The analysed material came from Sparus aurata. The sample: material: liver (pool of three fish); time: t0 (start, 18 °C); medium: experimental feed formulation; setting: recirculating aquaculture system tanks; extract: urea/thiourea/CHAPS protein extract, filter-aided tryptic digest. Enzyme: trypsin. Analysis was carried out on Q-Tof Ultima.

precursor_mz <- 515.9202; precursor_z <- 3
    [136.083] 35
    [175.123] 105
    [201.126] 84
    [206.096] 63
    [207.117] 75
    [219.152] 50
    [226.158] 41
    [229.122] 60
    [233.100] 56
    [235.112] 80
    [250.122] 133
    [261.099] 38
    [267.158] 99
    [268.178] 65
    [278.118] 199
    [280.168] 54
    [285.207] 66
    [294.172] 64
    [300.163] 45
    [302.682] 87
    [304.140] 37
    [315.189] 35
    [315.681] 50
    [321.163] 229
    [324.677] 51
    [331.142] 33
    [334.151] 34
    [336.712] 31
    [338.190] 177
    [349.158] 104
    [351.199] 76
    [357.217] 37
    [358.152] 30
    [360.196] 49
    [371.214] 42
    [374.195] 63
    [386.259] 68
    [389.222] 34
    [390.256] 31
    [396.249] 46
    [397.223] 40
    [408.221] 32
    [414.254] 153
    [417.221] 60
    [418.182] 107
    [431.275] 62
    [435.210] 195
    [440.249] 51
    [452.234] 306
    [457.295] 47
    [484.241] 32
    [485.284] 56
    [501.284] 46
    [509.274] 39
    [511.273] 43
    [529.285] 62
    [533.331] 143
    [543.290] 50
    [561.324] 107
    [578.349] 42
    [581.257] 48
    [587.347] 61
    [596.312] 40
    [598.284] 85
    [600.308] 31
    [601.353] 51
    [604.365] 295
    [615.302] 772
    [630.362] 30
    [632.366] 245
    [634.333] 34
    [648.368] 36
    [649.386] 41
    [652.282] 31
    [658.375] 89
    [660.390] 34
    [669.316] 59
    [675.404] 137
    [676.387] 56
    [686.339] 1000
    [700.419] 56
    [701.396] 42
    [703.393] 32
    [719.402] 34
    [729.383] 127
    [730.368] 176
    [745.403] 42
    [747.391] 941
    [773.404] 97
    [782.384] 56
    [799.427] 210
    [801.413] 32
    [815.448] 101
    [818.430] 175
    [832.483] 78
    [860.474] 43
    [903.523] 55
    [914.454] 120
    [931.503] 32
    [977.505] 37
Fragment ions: 175.12 = y1+ +R, 338.19 = y2+ +Y, 452.23 = y3+ +N, 615.30 = y4+ +Y, 686.34 = y5+ +A, 799.43 = y6+ +I, 914.45 = y7+ +D, 285.21 = b2+ +RK, 414.25 = b3+ +E, 561.32 = b4+ +F, 632.37 = b5+ +A, 747.39 = b6+ +D, 374.20 = b6++, 860.47 = b7+ +I, 931.50 = b8+ +A, 321.16 = y2-NH3+, 435.21 = y3-NH3+, 598.28 = y4-NH3+, 669.32 = y5-NH3+, 782.38 = y6-NH3+, 484.24 = y8-H2O++, 268.18 = b2-NH3+, 396.25 = b3-H2O+, 397.22 = b3-NH3+, 729.38 = b6-H2O+, 730.37 = b6-NH3+, 596.31 = b10-NH3++, 386.26 = a3+, 533.33 = a4+, 604.37 = a5+, 719.40 = a6+, 832.48 = a7+, 903.52 = a8+, 773.40 = prec++, 201.13 = int(DI-CO), 207.12 = int(AY-CO), 229.12 = int(DI), 235.11 = int(AY), 250.12 = int(YN-CO), 278.12 = int(YN), 300.16 = int(ADI), 334.15 = int(FAD), 349.16 = int(AYN)
Best hit: RKEFADIAYNYR 99%
Molecular formula: C70H104N20O20
Calculated monoisotopic mass: 1544.7736 Da
Mass error: -22.5 ppm
Bonds covered: 10 of 11
Species: Sparus aurata
Measured neutral mass: 1544.739 Da
Residues the ladder does not order: R1-K2